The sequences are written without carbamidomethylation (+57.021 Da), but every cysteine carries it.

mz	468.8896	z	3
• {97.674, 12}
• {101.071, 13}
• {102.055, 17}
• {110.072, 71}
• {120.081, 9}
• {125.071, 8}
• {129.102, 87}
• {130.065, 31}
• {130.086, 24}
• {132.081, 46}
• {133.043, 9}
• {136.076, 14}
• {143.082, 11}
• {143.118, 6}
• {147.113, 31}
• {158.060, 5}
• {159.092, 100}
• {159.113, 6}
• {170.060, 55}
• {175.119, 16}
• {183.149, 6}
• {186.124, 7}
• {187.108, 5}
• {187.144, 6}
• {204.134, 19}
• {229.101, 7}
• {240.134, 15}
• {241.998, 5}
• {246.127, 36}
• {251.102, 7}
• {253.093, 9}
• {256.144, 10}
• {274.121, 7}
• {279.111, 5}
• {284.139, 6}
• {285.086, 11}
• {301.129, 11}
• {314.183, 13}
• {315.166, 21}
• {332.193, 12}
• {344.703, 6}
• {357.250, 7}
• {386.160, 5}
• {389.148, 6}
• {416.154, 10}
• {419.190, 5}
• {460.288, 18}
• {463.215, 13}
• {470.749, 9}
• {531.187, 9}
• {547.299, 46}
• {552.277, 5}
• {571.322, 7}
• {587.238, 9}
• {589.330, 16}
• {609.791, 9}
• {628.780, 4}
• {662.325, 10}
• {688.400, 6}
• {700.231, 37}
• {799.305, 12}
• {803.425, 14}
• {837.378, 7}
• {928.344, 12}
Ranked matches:
1) WDYHDVEKQGK: high
Chemical formula: C63H89N17O20
Theoretical neutral mass: 1403.6470 Da
Matched intensity: 53%
Bonds covered: 10 of 10
Precursor neutral mass: 1403.647 Da
What each peak is: 101.071: immonium Q | 102.055: immonium E | 110.072: immonium H | 129.102: y1-H2O | 130.086: y1-NH3 | 136.076: immonium Y | 147.113: y1 | 159.092: immonium W | 186.124: y2-H2O | 187.108: y2-NH3 | 204.134: y2 | 274.121: a2 | 314.183: y3-H2O | 315.166: y3-NH3 | 332.193: y3 | 344.703: y6++ | 416.154: int(DYH) | 460.288: y4 | 463.215: prec-NH3+++ | 470.749: y8++ | 531.187: int(DYHD) | 552.277: y9++ | 571.322: y5-H2O | 589.330: y5 | 609.791: y10++ | 688.400: y6 | 803.425: y7

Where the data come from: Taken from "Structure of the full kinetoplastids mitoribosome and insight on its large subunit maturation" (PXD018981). Organisms in this study: Leishmania tarentolae and Trypanosoma cruzi cruzi. Proteins were cut into peptides with trypsin. MS/MS on Q Exactive, fragmentation by HCD.